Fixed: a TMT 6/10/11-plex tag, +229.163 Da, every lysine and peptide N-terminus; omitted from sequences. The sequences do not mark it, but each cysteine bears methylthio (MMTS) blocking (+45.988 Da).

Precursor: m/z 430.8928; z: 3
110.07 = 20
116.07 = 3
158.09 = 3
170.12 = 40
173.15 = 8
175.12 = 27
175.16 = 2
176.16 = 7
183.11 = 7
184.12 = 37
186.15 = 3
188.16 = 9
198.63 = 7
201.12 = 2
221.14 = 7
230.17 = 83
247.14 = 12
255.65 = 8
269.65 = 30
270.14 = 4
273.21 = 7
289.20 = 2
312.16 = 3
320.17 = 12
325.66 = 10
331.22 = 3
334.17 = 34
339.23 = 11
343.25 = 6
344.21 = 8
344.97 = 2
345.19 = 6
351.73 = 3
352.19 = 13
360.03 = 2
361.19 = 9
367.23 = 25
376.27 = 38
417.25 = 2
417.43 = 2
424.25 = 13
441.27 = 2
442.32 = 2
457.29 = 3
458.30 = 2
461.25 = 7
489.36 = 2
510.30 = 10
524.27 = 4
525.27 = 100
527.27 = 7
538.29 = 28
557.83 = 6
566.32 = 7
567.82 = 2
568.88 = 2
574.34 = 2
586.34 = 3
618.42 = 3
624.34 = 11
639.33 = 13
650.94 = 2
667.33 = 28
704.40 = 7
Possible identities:
1. HGNEVCK, probability 0.99
Molecular formula: C48[13C]8H93N13[15N]2O15S2
Explained intensity: 63%
Backbone bonds with an ion: 6 of 6
Measured neutral mass: 1289.657 Da
Annotated peaks:
110.07 = 20 "immonium H"
116.07 = 3 "unassigned"
158.09 = 3 "unassigned"
170.12 = 40 "unassigned"
173.15 = 8 "unassigned"
175.12 = 27 "unassigned"
175.16 = 2 "unassigned"
176.16 = 7 "unassigned"
183.11 = 7 "unassigned"
184.12 = 37 "b1^2"
186.15 = 3 "unassigned"
188.16 = 9 "unassigned"
198.63 = 7 "unassigned"
201.12 = 2 "unassigned"
221.14 = 7 "unassigned"
230.17 = 83 "cleaved tag"
247.14 = 12 "unassigned"
255.65 = 8 "unassigned"
269.65 = 30 "b3^2"
270.14 = 4 "unassigned"
273.21 = 7 "unassigned"
289.20 = 2 "unassigned"
312.16 = 3 "unassigned"
320.17 = 12 "unassigned"
325.66 = 10 "b4-NH3^2"
331.22 = 3 "unassigned"
334.17 = 34 "b4^2"
339.23 = 11 "a1"
343.25 = 6 "unassigned"
344.21 = 8 "unassigned"
344.97 = 2 "unassigned"
345.19 = 6 "unassigned"
351.73 = 3 "unassigned"
352.19 = 13 "unassigned"
360.03 = 2 "unassigned"
361.19 = 9 "unassigned"
367.23 = 25 "b1"
376.27 = 38 "y1"
417.25 = 2 "unassigned"
417.43 = 2 "unassigned"
424.25 = 13 "b2"
441.27 = 2 "unassigned"
442.32 = 2 "unassigned"
457.29 = 3 "unassigned"
458.30 = 2 "unassigned"
461.25 = 7 "unassigned"
489.36 = 2 "unassigned"
510.30 = 10 "a3"
524.27 = 4 "unassigned"
525.27 = 100 "y2"
527.27 = 7 "unassigned"
538.29 = 28 "b3"
557.83 = 6 "unassigned"
566.32 = 7 "unassigned"
567.82 = 2 "unassigned"
568.88 = 2 "unassigned"
574.34 = 2 "unassigned"
586.34 = 3 "unassigned"
618.42 = 3 "unassigned"
624.34 = 11 "y3"
639.33 = 13 "a4"
650.94 = 2 "unassigned"
667.33 = 28 "b4"
704.40 = 7 "unassigned"

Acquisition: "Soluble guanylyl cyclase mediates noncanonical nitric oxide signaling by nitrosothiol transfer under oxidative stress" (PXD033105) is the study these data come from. Species listed for the study: Mus musculus and Rattus norvegicus. The protein sample was treated with trypsin for digestion. Instrument | Q Exactive HF.